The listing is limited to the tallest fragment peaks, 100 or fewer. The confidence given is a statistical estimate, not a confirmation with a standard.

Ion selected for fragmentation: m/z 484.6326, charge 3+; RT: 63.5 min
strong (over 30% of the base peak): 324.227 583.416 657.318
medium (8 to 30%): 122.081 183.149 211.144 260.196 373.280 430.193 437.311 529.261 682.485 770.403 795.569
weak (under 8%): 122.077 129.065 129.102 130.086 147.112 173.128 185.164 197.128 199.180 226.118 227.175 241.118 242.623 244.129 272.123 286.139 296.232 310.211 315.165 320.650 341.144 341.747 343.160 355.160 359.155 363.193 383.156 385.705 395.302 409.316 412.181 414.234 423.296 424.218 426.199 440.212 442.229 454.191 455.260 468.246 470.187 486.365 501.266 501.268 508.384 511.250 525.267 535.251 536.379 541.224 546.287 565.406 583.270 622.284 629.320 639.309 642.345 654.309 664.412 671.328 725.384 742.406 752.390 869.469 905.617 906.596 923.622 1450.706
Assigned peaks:
147.112: y1
260.196: y2
373.280: y3
486.365: y4
583.416: y5
682.485: y6
341.747: y6²⁺
795.569: y7
923.622: y8
244.129: b2
359.155: b3
430.193: b4
529.261: b5
657.318: b6
770.403: b7
385.705: b7²⁺
869.469: b8
129.102: y1-H2O
130.086: y1-NH3
906.596: y8-NH3
226.118: b2-H2O
341.144: b3-H2O
412.181: b4-H2O
511.250: b5-H2O
639.309: b6-H2O
320.650: b6-NH3²⁺
752.390: b7-H2O
501.266: a5
629.320: a6
742.406: a7
183.149: int(PL-CO)
197.128: int(VP)
199.180: int(LI-CO)
211.144: int(PL)
227.175: int(LI)
286.139: int(DAV)
310.211: int(IVP)
315.165: int(KDA)
324.227: int(PLI)
414.234: int(KDAV)
423.296: int(IVPL)
437.311: int(PLII)
Leading candidate: DKDAVQIVPLIIK, 99%
Mods: none | Calculated mass: 1450.8759 Da | Protein match: Phosphoglucomutase (pgcA, Q99RE2) | Residues: 402-414 | Organism: Staphylococcus aureus | Measured neutral mass: 1450.876 Da | Order taken from the database: D1-K2

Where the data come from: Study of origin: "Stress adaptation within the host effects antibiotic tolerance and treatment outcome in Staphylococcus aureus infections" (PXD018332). Source organism: Staphylococcus aureus. Protease: trypsin. The mass spectrometer used for acquisition was Q Exactive.